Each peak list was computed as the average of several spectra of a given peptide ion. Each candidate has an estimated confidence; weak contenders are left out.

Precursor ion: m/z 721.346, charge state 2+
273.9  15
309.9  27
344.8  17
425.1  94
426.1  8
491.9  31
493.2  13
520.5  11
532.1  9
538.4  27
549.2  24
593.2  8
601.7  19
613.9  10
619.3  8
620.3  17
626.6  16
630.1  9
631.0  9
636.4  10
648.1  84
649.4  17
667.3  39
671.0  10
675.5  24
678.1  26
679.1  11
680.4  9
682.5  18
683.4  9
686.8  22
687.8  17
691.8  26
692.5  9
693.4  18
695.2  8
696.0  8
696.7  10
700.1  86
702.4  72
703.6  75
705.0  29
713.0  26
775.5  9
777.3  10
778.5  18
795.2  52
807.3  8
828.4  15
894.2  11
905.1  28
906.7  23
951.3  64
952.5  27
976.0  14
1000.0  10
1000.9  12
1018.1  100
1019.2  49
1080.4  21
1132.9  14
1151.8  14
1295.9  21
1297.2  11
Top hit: [+42.0106]-FTAEGVQEIDYK
ID confidence: 0.99
Close rivals: none found
Modifications: acetylation on the N-terminus | Elemental formula: C65H96N14O23 | Share of listed intensity explained: 23% | Cleavages seen: 8 of 11 | Protein: Small ribosomal subunit protein bS18 (rpsR, P0A7T7) | Protein positions: 13-24 | Order not fixed by the main ion series: F1-A3, Y11-K12
Fragment annotation: y2 = 309.9; y3 = 425.1; y3 isotope = 426.1; y4 = 538.4; a6 = 619.3; y5 = 667.3; y6-H2O = 777.3; y6 = 795.2; y7 = 894.2; y8 = 951.3; y9 = 1080.4

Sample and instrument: Species of origin: Escherichia coli. Precursors were fragmented using CID. Fragment masses are of low resolution, good to about 0.5 m/z.